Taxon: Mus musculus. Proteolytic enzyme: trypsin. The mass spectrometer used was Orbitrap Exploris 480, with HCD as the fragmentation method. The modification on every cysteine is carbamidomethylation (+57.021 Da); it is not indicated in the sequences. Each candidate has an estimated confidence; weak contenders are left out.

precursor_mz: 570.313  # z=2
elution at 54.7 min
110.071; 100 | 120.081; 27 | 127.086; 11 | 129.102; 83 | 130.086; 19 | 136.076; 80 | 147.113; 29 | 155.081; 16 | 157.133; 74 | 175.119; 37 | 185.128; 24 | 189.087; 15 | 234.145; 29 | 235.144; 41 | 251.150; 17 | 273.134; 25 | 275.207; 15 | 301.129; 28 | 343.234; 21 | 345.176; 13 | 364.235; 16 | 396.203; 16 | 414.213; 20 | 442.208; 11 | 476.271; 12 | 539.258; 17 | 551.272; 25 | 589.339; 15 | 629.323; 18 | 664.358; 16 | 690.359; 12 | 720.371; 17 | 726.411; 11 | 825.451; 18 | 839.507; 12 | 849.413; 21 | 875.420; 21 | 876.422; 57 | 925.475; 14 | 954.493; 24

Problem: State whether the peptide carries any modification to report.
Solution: No reportable modification.

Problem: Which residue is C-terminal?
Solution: Residue: lysine (K).

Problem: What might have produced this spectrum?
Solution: HYLHIIESK
Reliability: very high, 99%

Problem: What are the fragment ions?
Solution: 110.071 imm H; 129.102 y_1-18; 130.086 y_1-17; 136.076 imm Y; 147.113 y_1; 234.145 y_2; 251.150 internal-LH; 273.134 a_2; 301.129 b_2; 345.176 y_3-18; 364.235 internal-LHI; 396.203 b_3-18; 414.213 b_3; 476.271 y_4; 551.272 b_4; 664.358 b_5; 726.411 y_6

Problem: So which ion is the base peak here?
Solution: Assignment for m/z 110.071: imm H, i.e. the immonium ion of histidine.

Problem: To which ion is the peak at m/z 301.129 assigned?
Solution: m/z 301.129: b_2, the first 2 residues (HY), charge 1+.

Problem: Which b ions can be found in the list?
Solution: b2, b3, b4 and b5.